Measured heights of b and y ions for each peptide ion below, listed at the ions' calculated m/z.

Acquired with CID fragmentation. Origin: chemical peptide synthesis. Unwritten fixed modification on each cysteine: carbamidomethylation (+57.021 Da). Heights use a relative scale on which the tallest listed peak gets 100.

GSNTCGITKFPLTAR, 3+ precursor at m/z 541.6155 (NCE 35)
(174.106,1) y3++
(175.119,1) y1
(246.156,1) y2
(259.104,1) b3
(279.174,17) y5++
(347.204,6) y3
(352.708,7) y6++
(360.151,3) b4
(416.756,3) y7++
(460.219,22) b9++
(460.288,22) y4
(467.279,8) y8++
(533.753,17) b10++
(552.332,6) y10++
(557.341,100) y5
(577.203,1) b6
(582.279,6) b11++
(632.348,14) y11++
(638.821,2) b12++
(682.871,14) y12++
(689.345,2) b13++
(690.288,5) b7
(704.409,12) y6
(724.864,1) b14++
(739.893,28) y13++
(783.409,1) y14++
(791.335,3) b8
(832.504,1) y7
(919.430,7) b9
(933.552,1) y8
(1046.636,1) y9
(1066.499,6) b10

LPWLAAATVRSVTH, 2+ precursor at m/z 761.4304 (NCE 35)
(257.124,22) y2
(356.193,67) y3
(397.223,47) b3
(400.225,9) y7++
(443.225,27) y4
(471.262,11) y9++
(506.780,41) y10++
(510.307,25) b4
(540.322,15) b10++
(563.322,28) y11++
(581.345,35) b5
(583.838,55) b11++
(599.326,53) y5
(633.372,47) b12++
(652.382,43) b6
(656.362,57) y12++
(683.896,40) b13++
(698.394,100) y6
(723.419,35) b7
(799.442,49) y7
(824.466,14) b8
(870.479,57) y8
(923.535,24) b9
(941.516,65) y9
(1012.553,92) y10
(1079.636,10) b10
(1125.637,41) y11
(1166.668,13) b11
(1265.736,20) b12
(1311.717,14) y12
(1366.784,19) b13

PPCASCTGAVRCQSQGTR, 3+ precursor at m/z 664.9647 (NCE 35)
(195.113,1) b2
(231.127,1) y4++
(276.167,1) y2
(333.188,5) y3
(355.143,5) b3
(418.688,2) y7++
(426.181,3) b4
(461.247,4) y4
(496.738,5) y8++
(513.213,2) b5
(546.272,3) y9++
(548.279,10) y5
(579.263,6) b11++
(581.791,5) y10++
(610.302,9) y11++
(659.279,13) b12++
(660.826,2) y12++
(673.243,2) b6
(676.337,4) y6
(723.308,2) b13++
(740.841,17) y13++
(766.824,2) b14++
(774.291,2) b7
(784.357,61) y14++
(819.875,82) y15++
(830.853,7) b15++
(831.312,7) b8
(836.368,9) y7
(899.891,100) y16++
(902.349,9) b9
(909.888,7) b17++
(948.417,78) y17++
(992.469,1) y8
(1001.418,3) b10
(1091.537,1) y9
(1162.575,1) y10

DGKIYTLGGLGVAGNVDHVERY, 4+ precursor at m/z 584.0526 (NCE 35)
(169.595,1) y2++
(173.056,1) b2
(182.081,1) y1
(207.621,1) b4++
(234.116,1) y3++
(235.122,1) y5+++
(273.465,1) y6+++
(283.650,2) y4++
(289.153,1) b5++
(301.151,2) b3
(306.487,1) y7+++
(338.182,2) y2
(339.676,1) b6++
(344.502,1) y8+++
(352.180,2) y5++
(363.509,1) y9+++
(396.219,2) b7++
(409.693,2) y6++
(414.235,2) b4
(424.729,2) b8++
(439.218,4) y12+++
(453.240,4) b9++
(459.227,2) y7++
(467.225,4) y3
(509.782,21) b10++
(516.249,9) y8++
(538.293,8) b11++
(544.760,62) y9++
(552.622,4) y16+++
(566.293,9) y4
(577.298,1) b5
(586.304,1) y17+++
(587.827,3) b12++
(623.346,29) b13++
(629.812,26) y11++
(640.659,2) y18+++
(651.856,4) b14++
(658.323,100) y12++
(678.346,6) b6
(678.353,6) y19+++
(703.352,7) y5
(708.878,1) b15++
(714.865,7) y13++
(718.043,11) b21+++
(721.052,1) y20+++
(743.376,8) y14++
(758.412,2) b16++
(771.887,10) y15++
(791.430,7) b7
(815.925,1) b17++
(818.379,8) y6
(828.429,1) y16++
(848.451,3) b8
(878.952,1) y17++
(884.455,1) b18++
(905.473,19) b9
(917.448,1) y7
(960.484,1) y18++
(998.510,1) b20++
(1018.557,2) b10
(1031.490,1) y8
(1075.578,4) b11
(1076.561,2) b21++
(1088.512,1) y9
(1109.584,1) y21++
(1159.549,1) y10
(1174.647,1) b12